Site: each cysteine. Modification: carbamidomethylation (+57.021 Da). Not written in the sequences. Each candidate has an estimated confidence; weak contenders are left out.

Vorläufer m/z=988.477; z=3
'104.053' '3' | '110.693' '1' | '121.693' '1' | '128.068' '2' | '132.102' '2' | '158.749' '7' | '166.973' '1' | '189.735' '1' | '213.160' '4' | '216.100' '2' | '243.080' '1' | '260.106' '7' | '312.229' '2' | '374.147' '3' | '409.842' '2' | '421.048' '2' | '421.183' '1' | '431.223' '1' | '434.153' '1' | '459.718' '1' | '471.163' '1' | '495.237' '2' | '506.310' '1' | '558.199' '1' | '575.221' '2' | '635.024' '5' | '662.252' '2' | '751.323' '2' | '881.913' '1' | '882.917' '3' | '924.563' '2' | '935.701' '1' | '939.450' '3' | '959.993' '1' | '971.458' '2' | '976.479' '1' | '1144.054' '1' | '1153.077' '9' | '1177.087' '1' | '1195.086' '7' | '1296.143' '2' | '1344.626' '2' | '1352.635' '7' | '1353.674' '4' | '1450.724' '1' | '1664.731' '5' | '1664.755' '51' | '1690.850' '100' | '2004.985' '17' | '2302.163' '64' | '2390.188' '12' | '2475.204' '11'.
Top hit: MQNNSSPSISPNTSFTSDGSPSPLGGIKR - strong, 90%
PTMs: none
Molecular formula: C123H199N37O46S
Share of listed intensity explained: 32%
Bonds covered: 7 of 28
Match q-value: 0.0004
Source protein: 5'-3' exoribonuclease 2 (XRN2, Q9H0D6)
Residues: 466-494
Residues whose order the peaks leave open: M1-Q2, N4-S5, P7-I9, S10-G19, P21-R29
Peak identities:
- 104.053: Imm-M
- 243.080: b2-NH3+
- 260.106: b2+
- 374.147: b3+
- 471.163: b4-NH3+
- 506.310: y10++
- 558.199: b5-NH3+
- 575.221: b5+
- 662.252: b6+
- 924.563: y9+
- 1195.086: y24++
- 1352.635: y27++
- 2004.985: y20+
- 2302.163: y23+

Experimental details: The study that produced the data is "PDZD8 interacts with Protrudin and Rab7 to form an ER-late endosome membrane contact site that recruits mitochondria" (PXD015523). The sample comes from Homo sapiens. Sample details: strain: HCT116; material: cells; treatment: DSP crosslinking; extract: immunoprecipitation, on-bead tryptic digest. Peptides were generated by digestion with trypsin. Source instrument: Q Exactive Plus. Note that fragments of known charge are reported as if singly charged.